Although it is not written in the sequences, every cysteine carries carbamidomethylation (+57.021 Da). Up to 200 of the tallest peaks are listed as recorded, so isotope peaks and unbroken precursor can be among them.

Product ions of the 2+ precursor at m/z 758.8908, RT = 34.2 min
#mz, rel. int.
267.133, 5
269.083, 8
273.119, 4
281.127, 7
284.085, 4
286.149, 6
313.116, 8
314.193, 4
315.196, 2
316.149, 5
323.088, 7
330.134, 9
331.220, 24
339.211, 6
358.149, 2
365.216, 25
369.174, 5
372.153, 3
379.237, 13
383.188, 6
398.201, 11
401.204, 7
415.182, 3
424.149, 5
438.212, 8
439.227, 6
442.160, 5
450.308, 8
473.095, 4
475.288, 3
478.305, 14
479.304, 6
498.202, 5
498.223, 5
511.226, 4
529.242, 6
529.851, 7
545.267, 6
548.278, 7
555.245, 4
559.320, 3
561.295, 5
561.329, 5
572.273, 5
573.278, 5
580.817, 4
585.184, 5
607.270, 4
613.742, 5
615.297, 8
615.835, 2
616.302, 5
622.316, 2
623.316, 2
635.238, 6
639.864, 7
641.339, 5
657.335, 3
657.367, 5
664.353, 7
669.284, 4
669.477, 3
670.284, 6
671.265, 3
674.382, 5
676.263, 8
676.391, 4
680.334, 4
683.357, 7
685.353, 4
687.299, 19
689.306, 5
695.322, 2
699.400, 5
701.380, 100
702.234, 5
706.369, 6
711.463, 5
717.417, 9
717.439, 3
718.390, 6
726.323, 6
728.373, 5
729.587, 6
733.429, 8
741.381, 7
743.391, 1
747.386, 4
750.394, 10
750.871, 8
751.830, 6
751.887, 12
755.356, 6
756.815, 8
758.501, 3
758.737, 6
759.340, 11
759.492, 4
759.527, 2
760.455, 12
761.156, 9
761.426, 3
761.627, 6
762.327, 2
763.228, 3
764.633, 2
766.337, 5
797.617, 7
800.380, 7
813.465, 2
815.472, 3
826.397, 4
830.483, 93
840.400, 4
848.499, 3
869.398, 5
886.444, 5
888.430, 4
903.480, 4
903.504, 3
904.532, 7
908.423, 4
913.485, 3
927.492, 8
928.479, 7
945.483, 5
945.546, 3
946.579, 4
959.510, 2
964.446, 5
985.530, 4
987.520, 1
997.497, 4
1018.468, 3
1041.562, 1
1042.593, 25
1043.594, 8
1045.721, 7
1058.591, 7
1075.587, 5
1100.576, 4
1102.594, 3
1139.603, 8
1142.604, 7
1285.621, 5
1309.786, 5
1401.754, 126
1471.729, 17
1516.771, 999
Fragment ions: {"314.193": "y(2)-NH3+", "316.149": "int(DLS)", "331.220": "y(2)+", "401.204": "int(ATID)", "442.160": "b(5)-NH3+", "555.245": "b(6)-NH3+", "572.273": "b(6)+", "664.353": "y(12)-NH3++", "669.284": "b(7)-H2O+", "687.299": "b(7)+", "699.400": "y(6)-H2O+", "701.380": "y(13)++", "800.380": "b(8)+", "813.465": "y(7)-NH3+", "830.483": "y(7)+", "869.398": "b(9)-H2O+", "1401.754": "y(13)+", "1516.771": "p+"}
Candidates, best first:
1. DGNATIDLSALDRR, low, 60%
2. another sequence or form, low, 40%
Neutral mass: 1515.767 Da

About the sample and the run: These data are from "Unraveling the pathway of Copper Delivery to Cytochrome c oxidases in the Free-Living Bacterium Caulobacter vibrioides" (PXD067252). Sample from Caulobacter vibrioides NA1000. Sample conditions: strain: NA1000; material: whole cells. Cleavage enzyme: trypsin. Acquisition was done on timsTOF Pro.